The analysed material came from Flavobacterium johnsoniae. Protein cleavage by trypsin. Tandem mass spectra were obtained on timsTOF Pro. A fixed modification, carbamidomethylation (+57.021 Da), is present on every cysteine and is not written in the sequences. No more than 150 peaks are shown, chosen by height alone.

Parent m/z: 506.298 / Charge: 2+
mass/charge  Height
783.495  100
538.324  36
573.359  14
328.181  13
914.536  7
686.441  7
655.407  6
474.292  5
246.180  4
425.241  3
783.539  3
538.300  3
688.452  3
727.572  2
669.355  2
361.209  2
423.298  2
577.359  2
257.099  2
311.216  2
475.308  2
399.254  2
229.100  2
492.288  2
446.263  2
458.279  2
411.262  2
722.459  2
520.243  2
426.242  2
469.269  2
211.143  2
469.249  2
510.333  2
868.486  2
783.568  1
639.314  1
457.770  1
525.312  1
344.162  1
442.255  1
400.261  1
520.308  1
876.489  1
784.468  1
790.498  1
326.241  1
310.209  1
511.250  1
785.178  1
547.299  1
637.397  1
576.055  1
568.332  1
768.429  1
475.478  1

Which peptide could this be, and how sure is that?
PMPIVLDVK, probability 99%

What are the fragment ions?
246.180 [y2+]; 361.209 [y3+]; 474.292 [y4+]; 573.359 [y5+]; 686.441 [y6+]; 783.495 [y7+]; 914.536 [y8+]; 457.770 [y8++]; 229.100 [b2+]; 538.300 [b5+]; 211.143 [int(PI)]; 326.241 [int(IVL)]; 423.298 [int(PIVL)]; 538.324 [int(PIVLD)]

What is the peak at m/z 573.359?
m/z: 573.359 | Ion: y5+ | Description: the last 5 residues (VLDVK), charge 1+